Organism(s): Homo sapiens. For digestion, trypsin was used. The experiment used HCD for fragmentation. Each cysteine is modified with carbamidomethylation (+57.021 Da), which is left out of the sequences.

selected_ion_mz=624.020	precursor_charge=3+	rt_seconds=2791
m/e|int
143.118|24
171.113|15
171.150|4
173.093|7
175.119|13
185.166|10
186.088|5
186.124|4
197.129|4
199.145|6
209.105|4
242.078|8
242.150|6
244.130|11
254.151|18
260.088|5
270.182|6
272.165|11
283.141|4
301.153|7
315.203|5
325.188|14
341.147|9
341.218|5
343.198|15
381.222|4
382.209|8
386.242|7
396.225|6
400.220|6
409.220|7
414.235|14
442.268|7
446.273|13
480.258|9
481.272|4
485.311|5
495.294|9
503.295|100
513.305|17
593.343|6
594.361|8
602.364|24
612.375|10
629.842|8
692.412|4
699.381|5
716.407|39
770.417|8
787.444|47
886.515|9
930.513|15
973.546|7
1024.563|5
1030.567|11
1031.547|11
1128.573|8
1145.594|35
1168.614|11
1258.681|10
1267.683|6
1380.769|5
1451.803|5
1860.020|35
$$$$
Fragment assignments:
a2 143.12
b2 171.11
VV-CO internal 171.15
TA internal 173.09
y1 175.12
AN internal 186.09
y3-H2O++ 186.12
VV internal 199.15
N[Deamidated]GS-H2O internal 242.08
AAV internal 242.15
TAA internal 244.13
b3-H2O 254.15
N[Deamidated]GS internal 260.09
AVV internal 270.18
a4 315.20
b4-H2O 325.19
AAVV internal 341.22
b4 343.20
a5 386.24
b5-H2O 396.23
b5 414.24
y4 446.27
a6 485.31
b6-H2O 495.29
y5 503.30
b6 513.31
b7-H2O 594.36
y6 602.36
b7 612.38
y13++ 629.84
y7-NH3 699.38
y7 716.41
y8-NH3 770.42
y8 787.44
y9 886.52
y10 973.55
y11 1030.57
y12-NH3 1128.57
y12 1145.59
y13 1258.68
Ranked matches:
* GITAAVVIN[Deamidated]GSVANVGGTLR: 99%
Chemical formula: C80H140N24O27; Monoisotopic mass: 1869.0320 Da; Matched intensity: 74%; Backbone bonds with an ion: 15 of 19; Protein's organism: Homo sapiens; Order taken from the database: G1-I2, T3-A4, G17-L19